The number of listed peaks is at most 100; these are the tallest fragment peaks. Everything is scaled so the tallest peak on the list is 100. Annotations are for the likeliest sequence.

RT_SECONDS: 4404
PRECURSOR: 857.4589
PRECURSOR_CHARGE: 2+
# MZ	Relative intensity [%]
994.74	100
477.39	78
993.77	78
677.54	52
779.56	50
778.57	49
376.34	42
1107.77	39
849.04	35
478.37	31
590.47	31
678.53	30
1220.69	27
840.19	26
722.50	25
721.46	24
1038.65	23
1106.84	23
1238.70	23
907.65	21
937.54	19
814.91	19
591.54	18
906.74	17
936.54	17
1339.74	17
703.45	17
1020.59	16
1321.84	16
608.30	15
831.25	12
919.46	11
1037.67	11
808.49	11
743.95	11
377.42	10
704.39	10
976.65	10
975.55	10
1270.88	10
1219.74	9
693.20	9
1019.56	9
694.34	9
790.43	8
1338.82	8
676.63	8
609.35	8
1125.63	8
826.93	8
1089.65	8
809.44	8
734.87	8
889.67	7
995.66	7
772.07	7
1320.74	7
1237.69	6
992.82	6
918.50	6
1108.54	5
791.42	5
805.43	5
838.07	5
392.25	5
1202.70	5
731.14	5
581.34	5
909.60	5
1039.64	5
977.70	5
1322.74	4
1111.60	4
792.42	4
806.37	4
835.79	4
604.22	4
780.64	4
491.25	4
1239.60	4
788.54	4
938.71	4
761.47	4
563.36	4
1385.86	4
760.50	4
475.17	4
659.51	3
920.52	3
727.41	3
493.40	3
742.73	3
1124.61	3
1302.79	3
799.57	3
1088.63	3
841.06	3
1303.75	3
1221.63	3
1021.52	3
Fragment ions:
- 376.34: y1
- 377.42: y1 M+1
- 477.39: y2
- 478.37: y2 M+1
- 590.47: y3
- 608.30: b5
- 659.51: y4-H2O
- 677.54: y4
- 678.53: y4 M+1
- 693.20: y10^2
- 703.45: b6-H2O
- 704.39: b6-H2O M+1
- 721.46: b6
- 760.50: y5-H2O
- 761.47: y5-NH3
- 778.57: y5
- 790.43: b7-H2O
- 791.42: b7-H2O M+1
- 808.49: b7
- 889.67: y6-NH3
- 906.74: y6
- 918.50: b8-H2O
- 919.46: b8-NH3
- 920.52: b8-NH3 M+1
- 936.54: b8
- 976.65: y7-NH3
- 977.70: y7-NH3 M+1
- 993.77: y7
- 1019.56: b9-H2O
- 1020.59: b9-NH3
- 1021.52: b9-NH3 M+1
- 1037.67: b9
- 1089.65: y8-NH3
- 1106.84: y8
- 1124.61: b10
- 1219.74: b11-H2O
- 1220.69: b11-NH3
- 1221.63: b11-NH3 M+1
- 1237.69: b11
- 1320.74: b12-H2O
- 1338.82: b12
Candidate sequences:
1. VETDYISQTSLTK[TMT6plex] | 99%
Mods: a TMT 6/10/11-plex tag on K13; Precursor error: -0.2 ppm; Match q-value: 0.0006; From protein: Macrophage-expressed gene 1 protein (Mpeg1, A1L314); Position in protein: 252-264; Precursor neutral mass: 1712.903 Da; Order not fixed by the main ion series: V1-T3, D4-Y5

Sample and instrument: The sample was sourced from Mus musculus. Sample conditions: strain: RAW 264.7; material: macrophage cells; extract: streptavidin enrichment of probe-crosslinked proteins. Proteolytic enzyme: trypsin. Tandem mass spectra were obtained by CID. Expect fragment mass errors of up to 0.5 m/z.